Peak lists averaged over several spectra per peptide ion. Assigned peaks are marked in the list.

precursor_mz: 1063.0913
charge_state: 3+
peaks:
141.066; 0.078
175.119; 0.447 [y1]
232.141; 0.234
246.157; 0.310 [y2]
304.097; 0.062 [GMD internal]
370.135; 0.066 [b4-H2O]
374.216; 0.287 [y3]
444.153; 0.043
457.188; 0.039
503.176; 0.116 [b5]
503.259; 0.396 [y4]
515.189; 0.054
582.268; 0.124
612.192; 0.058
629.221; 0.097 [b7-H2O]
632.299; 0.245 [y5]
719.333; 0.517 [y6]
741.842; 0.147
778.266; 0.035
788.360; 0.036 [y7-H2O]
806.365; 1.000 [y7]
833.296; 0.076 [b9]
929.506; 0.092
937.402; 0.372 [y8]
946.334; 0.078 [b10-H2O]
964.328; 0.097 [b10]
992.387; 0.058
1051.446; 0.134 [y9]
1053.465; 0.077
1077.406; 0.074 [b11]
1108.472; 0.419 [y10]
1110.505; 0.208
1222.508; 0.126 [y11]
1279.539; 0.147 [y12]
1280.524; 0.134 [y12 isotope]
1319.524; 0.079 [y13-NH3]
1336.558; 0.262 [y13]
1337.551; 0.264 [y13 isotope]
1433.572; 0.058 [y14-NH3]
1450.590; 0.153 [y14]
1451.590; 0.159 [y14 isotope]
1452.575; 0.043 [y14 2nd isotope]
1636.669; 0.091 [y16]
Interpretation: N(deam)ASNDGSEGMLGAGTGMDANGGNGNMSSEEQAR
P(correct): 0.75
Other contenders: NASN(deam)DGSEGMLGAGTGMDANGGNGNMSSEEQAR, probability 0.25
From protein: Peptidoglycan-associated lipoprotein (pal, P0A912) | Protein positions: 27-59 | Species: Escherichia coli

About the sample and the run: Source organism: Escherichia coli. Fragmentation | HCD.